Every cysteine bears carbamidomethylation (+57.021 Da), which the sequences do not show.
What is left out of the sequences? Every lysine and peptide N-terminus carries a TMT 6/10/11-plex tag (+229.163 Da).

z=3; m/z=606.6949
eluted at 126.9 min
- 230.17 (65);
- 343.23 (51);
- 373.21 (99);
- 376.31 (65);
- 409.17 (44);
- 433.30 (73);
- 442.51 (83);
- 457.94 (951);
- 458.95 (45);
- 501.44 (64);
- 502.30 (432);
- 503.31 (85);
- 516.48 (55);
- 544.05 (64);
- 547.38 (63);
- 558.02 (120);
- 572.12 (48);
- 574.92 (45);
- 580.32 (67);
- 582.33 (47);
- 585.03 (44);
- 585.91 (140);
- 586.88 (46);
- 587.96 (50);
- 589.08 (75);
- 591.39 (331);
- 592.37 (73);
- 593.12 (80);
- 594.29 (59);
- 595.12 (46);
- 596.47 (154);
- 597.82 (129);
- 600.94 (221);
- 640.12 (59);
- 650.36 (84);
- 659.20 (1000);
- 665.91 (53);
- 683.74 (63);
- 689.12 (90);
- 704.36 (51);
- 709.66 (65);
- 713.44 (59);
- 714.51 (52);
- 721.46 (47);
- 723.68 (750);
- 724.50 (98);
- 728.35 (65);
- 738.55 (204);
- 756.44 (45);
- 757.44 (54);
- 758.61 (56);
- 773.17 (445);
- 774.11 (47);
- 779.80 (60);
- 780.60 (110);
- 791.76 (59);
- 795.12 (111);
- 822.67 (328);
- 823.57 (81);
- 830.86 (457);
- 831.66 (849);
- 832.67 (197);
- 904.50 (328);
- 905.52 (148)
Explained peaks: 659.20: b8(2+); 457.94: b4(2+); 723.68: b9(2+); 773.17: b10(2+); 502.30: y4; 904.50: y8; 822.67: b11(2+); 600.94: parent-H2O(3+); 738.55: y11(2+); 905.52: y8 isotope; 558.02: b6(2+); 373.21: y3; 689.12: y10(2+); 503.31: y4 isotope; 650.36: b8-NH3(2+) or b8-H2O(2+); 442.51: b2; 343.23: b1; 704.36: y6
ID: IVKDSLSDEVVR (prob. 99%)
Theoretical neutral mass: 1817.0664 Da; Precursor mass error: -1.9 ppm; Matched intensity: 54%; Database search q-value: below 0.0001; Organism: Rattus norvegicus; Residues the ladder does not order: K3-D4, S5-L6, S7-D8

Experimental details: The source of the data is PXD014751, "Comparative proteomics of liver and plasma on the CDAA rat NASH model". The sample was prepared from Rattus norvegicus. Sample conditions: strain: Han Wistar (RjHan:WI); time: 12 weeks on diet; diet: CDAA and CSAA animals mixed in one TMT plex. For digestion, trypsin was used. The spectra come from Orbitrap Fusion Lumos, and fragmentation was by CID. The fragment scans are low resolution (about ±0.5 m/z).